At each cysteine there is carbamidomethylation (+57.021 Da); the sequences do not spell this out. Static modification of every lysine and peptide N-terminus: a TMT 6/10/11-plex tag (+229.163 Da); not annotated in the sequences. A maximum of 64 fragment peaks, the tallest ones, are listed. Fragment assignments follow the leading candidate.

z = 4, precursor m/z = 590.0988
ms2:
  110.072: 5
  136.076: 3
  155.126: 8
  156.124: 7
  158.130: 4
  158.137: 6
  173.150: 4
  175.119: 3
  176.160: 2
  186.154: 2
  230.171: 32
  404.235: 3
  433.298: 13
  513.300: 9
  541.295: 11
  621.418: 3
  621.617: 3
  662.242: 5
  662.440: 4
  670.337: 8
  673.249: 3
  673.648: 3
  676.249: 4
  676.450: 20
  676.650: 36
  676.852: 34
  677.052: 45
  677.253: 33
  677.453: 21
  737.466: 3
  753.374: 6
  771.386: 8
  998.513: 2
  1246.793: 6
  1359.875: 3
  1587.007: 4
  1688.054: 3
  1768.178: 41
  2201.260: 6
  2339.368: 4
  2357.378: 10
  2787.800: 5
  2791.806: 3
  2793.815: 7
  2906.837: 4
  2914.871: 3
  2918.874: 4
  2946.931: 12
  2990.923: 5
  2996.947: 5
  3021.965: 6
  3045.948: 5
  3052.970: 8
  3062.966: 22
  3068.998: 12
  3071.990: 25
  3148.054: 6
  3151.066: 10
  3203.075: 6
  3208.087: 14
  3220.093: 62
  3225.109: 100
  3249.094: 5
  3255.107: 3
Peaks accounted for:
m/z 110.072: imm. H
m/z 175.119: y1
m/z 230.171: whole tag
m/z 404.235: b2
m/z 513.300: a3
m/z 541.295: b3
m/z 670.337: b4
m/z 737.466: y8(2+)
m/z 753.374: b5-H2O
m/z 771.386: b5
m/z 998.513: b7
m/z 1246.793: y6
m/z 1359.875: y7
m/z 1587.007: y9
m/z 1688.054: y10
m/z 2357.378: precursor
Ranking:
#1 SSHETLNIVEEKKR (prob. 90%)
PTMs: only the fixed ones; Error: -0.9 ppm; Bond coverage: 8 of 13; Organism: Homo sapiens; Measured neutral mass: 2356.366 Da

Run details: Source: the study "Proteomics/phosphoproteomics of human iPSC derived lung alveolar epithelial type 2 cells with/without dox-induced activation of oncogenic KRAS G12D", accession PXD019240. The specimen is from Homo sapiens. Sample conditions: strain: iPSC line with NKX2-1 GFP and SFTPC tdTomato reporters; material: iPSC-derived alveolar epithelial type 2 cells; genotype: doxycycline-inducible KRAS G12D in AAVS1; extract: whole proteome; tmt mix: doxycycline vs vehicle. Peptides were generated by digestion with trypsin. Instrument of acquisition: Q Exactive HF-X. Fragment m/z values are singly charged equivalents where a charge could be assigned, and as recorded otherwise.